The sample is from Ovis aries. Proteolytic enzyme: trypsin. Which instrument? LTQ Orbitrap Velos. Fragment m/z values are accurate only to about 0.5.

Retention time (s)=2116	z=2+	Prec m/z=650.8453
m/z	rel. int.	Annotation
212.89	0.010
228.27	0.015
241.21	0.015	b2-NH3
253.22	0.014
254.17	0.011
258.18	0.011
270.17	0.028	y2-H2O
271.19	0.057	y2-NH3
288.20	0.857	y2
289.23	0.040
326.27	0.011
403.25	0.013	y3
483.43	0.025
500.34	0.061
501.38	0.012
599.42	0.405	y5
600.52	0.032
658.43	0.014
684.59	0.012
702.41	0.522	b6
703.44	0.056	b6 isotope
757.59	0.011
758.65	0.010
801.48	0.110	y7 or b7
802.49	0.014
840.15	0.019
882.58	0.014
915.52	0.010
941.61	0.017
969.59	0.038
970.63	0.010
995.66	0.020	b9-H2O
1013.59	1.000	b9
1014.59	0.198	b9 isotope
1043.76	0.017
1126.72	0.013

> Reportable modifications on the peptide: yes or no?
The answer is no.

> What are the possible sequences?
TRLESDVPDLR
Conf.: 99%

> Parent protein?
Fibrinogen alpha chain (JEQ12_007053, A0A835ZZ97), residues 565 to 575 (not unique: other genes encoding it, 1).

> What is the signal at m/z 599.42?
Peak m/z 599.42 -> y5: the last 5 residues (VPDLR), charge 1+.

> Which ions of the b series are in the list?
b6 and b9.